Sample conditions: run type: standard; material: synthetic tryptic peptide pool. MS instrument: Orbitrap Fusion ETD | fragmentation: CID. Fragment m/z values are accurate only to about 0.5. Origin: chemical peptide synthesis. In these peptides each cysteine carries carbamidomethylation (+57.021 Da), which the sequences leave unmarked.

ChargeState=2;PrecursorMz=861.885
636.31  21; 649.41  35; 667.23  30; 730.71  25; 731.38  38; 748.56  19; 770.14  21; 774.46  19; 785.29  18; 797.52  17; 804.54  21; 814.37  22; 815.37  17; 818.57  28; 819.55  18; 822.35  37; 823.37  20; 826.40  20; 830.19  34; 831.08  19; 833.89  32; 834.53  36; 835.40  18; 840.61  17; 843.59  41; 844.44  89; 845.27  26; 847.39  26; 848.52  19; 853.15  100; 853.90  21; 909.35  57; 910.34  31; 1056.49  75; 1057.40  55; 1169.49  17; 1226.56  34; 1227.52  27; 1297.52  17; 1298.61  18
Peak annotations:
y5 636.31
y6 822.35
y7 909.35
y8 1056.49
y9 1169.49
y10 1226.56
y11 1297.52
y11++ 649.41
y13++ 804.54
b6 667.23
b7 814.37
parent-H2O++ 853.15
y6 13C 823.37
y7 13C 910.34
y8 13C 1057.40
y10 13C 1227.52
Peptide: DFYAGLFSWDEVHH
Est. probability: 99%
Modifications: none
Chemical formula: C82H103N19O23
Theoretical neutral mass: 1721.7474 Da
Explained intensity: 48%
Bonds covered: 8 of 13
Termini: one end was not made by the enzyme
Order not fixed by the main ion series: F2-Y3, D10-H14